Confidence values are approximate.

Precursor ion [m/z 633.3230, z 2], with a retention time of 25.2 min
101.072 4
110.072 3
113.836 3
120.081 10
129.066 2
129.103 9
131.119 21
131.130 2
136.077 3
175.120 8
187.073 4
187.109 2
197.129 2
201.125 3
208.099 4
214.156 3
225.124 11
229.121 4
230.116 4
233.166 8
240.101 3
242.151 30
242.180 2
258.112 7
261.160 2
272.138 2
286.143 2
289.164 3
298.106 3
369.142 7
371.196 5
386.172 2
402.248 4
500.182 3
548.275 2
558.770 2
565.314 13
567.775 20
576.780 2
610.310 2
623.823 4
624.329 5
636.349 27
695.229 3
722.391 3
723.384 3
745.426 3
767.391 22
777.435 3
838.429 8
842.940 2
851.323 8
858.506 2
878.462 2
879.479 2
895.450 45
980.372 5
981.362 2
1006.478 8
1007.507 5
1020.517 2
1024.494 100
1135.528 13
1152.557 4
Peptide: IQEGAMAYLNR - 99%
Modified residues: none; Chemical formula: C54H88N16O17S; Mass error: +6.3 ppm; Explained intensity: 70%; Bond coverage: 10 of 10; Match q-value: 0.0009; Protein: K(+)-insensitive pyrophosphate-energized proton pump (hppA, A0A1M6C5N9); Neutral mass: 1264.631 Da; Peptide ends: one end was not made by the enzyme; Order not fixed by the main ion series: none
Peaks accounted for:
101.072 4 immonium Q
110.072 3 ?
113.836 3 ?
120.081 10 ?
129.066 2 int(GA)
129.103 9 ?
131.119 21 ?
131.130 2 ?
136.077 3 immonium Y
175.120 8 y1
187.073 4 int(EG)
187.109 2 ?
197.129 2 ?
201.125 3 ?
208.099 4 ?
214.156 3 a2
225.124 11 b2-NH3
229.121 4 ?
230.116 4 int(QE-CO)
233.166 8 ?
240.101 3 int(QE-H2O)
242.151 30 b2
242.180 2 ?
258.112 7 int(QE)
261.160 2 ?
272.138 2 y2-NH3
286.143 2 ?
289.164 3 y2
298.106 3 ?
369.142 7 ?
371.196 5 b3
386.172 2 int(QEGA)
402.248 4 y3
500.182 3 ?
548.275 2 ?
558.770 2 ?
565.314 13 y4
567.775 20 y10-H2O²⁺
576.780 2 y10²⁺
610.310 2 ?
623.823 4 ?
624.329 5 ?
636.349 27 y5
695.229 3 ?
722.391 3 ?
723.384 3 ?
745.426 3 ?
767.391 22 y6
777.435 3 ?
838.429 8 y7
842.940 2 ?
851.323 8 ?
858.506 2 ?
878.462 2 ?
879.479 2 ?
895.450 45 y8
980.372 5 ?
981.362 2 ?
1006.478 8 y9-H2O
1007.507 5 ?
1020.517 2 ?
1024.494 100 y9
1135.528 13 y10-NH3
1152.557 4 y10

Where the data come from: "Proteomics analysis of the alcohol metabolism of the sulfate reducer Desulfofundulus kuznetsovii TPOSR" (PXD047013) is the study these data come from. Sample from Desulfofundulus sp. TPOSR. Conditions of this sample: strain: TPOSR (DSM 110707); genome: GCF_011393055.1; material: cells; treatment: methanol (20 mM) as electron donor; time: mid-exponential phase. Proteins were cut into peptides with trypsin. The spectra come from Orbitrap Exploris 480, and fragmentation was by HCD.